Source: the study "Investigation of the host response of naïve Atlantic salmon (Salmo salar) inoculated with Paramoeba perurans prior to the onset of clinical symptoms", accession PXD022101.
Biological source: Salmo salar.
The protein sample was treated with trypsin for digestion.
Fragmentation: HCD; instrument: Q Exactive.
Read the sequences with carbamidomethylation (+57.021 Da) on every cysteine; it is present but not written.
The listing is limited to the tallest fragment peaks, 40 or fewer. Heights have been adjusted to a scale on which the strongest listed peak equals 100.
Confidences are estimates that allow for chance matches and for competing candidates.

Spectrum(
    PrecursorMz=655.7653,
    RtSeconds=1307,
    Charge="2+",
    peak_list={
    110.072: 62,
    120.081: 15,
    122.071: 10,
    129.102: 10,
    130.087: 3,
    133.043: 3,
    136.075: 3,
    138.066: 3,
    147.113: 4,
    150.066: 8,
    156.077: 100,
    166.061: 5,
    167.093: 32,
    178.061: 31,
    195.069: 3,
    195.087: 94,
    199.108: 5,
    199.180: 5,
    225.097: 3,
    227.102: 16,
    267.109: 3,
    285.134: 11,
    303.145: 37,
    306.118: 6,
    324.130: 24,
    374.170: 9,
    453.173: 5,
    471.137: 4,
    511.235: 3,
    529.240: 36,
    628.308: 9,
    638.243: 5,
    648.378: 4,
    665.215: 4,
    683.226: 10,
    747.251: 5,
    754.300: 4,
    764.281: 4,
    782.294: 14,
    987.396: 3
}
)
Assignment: GHEEDDVPEFH, probability 99%
Molecular formula: C56H75N15O22 | Precursor mass error: -3.9 ppm | Share of listed intensity explained: 82% | Bonds covered: 7 of 10 | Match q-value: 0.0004 | Protein's organism: Salmo salar | Precursor neutral mass: 1309.516 Da | Termini: one end was not made by the enzyme | Residues the ladder does not order: G1-H2, P8-E9
Fragment matches: 156.077 -> y1; 195.087 -> b2; 110.072 -> immonium H; 303.145 -> y2; 529.240 -> y4; 167.093 -> a2; 324.130 -> b3; 227.102 -> int PE; 120.081 -> immonium F; 782.294 -> b7; 285.134 -> y2-H2O; 683.226 -> b6; 628.308 -> y5; 374.170 -> int PEF; 306.118 -> b3-H2O; 199.108 -> int PE-CO; 453.173 -> b4; 754.300 -> a7; 764.281 -> b7-H2O; 665.215 -> b6-H2O; 267.109 -> int HE; 138.066 -> y1-H2O; 987.396 -> y8